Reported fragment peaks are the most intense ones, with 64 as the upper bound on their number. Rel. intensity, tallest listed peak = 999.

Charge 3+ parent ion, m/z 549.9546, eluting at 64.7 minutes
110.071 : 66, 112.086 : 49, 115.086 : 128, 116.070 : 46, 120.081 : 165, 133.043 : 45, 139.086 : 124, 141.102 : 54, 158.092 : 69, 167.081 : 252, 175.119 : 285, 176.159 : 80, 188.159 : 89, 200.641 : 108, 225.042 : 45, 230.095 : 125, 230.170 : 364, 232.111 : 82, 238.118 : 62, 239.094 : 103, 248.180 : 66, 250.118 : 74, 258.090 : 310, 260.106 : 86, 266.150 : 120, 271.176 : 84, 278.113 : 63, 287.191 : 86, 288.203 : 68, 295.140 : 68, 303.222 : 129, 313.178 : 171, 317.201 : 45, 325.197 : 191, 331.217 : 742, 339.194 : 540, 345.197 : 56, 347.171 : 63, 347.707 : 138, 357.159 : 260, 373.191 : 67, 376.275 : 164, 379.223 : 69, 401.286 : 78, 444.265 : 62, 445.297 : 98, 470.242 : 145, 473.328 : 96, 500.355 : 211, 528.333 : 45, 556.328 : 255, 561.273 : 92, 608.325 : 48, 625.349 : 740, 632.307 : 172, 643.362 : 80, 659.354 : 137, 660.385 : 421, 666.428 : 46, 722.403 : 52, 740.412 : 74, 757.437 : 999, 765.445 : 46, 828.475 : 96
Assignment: (tmt)-TPQS(ph)PAPC(cam)VLLR, probability 99%
Modified residues: a TMT 6/10/11-plex tag on the N-terminus, phosphorylation on S4 and carbamidomethylation on C8
Calculated mass: 1646.8418 Da
Share of listed intensity explained: 62%
Cleavages seen: 9 of 11
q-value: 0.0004
Order taken from the database: P2-Q3, S4-P5
Peak assignments:
110.071 : 66 ?, 112.086 : 49 R-NH3 immonium, 115.086 : 128 ?, 116.070 : 46 ?, 120.081 : 165 ?, 133.043 : 45 C(cam) immonium, 139.086 : 124 ?, 141.102 : 54 ?, 158.092 : 69 y1-NH3, 167.081 : 252 ?, 175.119 : 285 y1, 176.159 : 80 ?, 188.159 : 89 ?, 200.641 : 108 ?, 225.042 : 45 ?, 230.095 : 125 internal-PC(cam)-CO, 230.170 : 364 intact tag, 232.111 : 82 internal-C(cam)V-CO, 238.118 : 62 ?, 239.094 : 103 ?, 248.180 : 66 ?, 250.118 : 74 ?, 258.090 : 310 internal-PC(cam), 260.106 : 86 internal-C(cam)V, 266.150 : 120 internal-PAP, 271.176 : 84 y2-NH3, 278.113 : 63 ?, 287.191 : 86 ?, 288.203 : 68 y2, 295.140 : 68 ?, 303.222 : 129 a1, 313.178 : 171 ?, 317.201 : 45 ?, 325.197 : 191 ?, 331.217 : 742 b1, 339.194 : 540 ?, 345.197 : 56 ?, 347.171 : 63 ?, 347.707 : 138 ?, 357.159 : 260 internal-PC(cam)V, 373.191 : 67 internal-C(cam)VL, 376.275 : 164 ?, 379.223 : 69 y6++, 401.286 : 78 y3, 444.265 : 62 ?, 445.297 : 98 ?, 470.242 : 145 internal-PC(cam)VL, 473.328 : 96 ?, 500.355 : 211 y4, 528.333 : 45 a3, 556.328 : 255 b3, 561.273 : 92 ?, 608.325 : 48 ?, 625.349 : 740 b4-H3PO4, 632.307 : 172 ?, 643.362 : 80 y5-NH3, 659.354 : 137 ?, 660.385 : 421 y5, 666.428 : 46 ?, 722.403 : 52 b5-H3PO4, 740.412 : 74 y6-NH3, 757.437 : 999 y6, 765.445 : 46 ?, 828.475 : 96 y7

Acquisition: Organism of origin: Homo sapiens. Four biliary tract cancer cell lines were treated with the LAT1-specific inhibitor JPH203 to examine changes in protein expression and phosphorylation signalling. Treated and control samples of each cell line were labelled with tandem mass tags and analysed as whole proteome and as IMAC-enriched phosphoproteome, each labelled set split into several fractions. Experimental condition: strain: KKU-213; material: biliary tract cancer cells; extract: IMAC phosphopeptide enrichment. Digest: trypsin. Acquisition was done on Q Exactive.